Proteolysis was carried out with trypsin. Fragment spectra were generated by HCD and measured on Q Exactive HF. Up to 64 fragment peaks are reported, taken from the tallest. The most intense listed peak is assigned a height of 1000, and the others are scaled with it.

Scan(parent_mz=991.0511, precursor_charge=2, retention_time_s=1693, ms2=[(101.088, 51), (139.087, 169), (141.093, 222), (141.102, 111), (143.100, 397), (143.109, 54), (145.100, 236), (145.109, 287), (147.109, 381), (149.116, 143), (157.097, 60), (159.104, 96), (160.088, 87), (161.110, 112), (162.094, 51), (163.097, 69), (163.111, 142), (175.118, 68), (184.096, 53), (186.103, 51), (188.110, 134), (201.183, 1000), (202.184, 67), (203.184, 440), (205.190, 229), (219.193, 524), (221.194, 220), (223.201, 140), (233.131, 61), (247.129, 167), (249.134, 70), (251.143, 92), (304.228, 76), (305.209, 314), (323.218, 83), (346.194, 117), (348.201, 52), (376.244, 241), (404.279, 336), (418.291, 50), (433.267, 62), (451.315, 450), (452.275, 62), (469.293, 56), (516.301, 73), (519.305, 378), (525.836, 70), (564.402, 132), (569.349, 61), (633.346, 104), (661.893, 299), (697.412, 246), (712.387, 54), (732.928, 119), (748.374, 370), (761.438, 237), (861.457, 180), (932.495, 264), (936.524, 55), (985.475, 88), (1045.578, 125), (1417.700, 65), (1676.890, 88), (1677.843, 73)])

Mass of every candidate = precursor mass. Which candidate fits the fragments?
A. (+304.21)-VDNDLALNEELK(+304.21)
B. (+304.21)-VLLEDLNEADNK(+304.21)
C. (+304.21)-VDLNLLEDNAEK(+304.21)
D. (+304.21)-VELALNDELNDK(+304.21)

A, i.e. (+304.21)-VDNDLALNEELK(+304.21). A count of matched b and y ions gives 11 for A, 2 for B, 3 for C and 2 for D.

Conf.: 99%
Interpreted peaks: 451.315: y1; 564.402: y2; 936.524: y5; 404.279: b1; 519.305: b2; 633.346: b3; 748.374: b4; 861.457: b5; 932.495: b6; 1045.578: b7; 1417.700: b10; 516.301: y6-H2O^2; 305.209: tag ion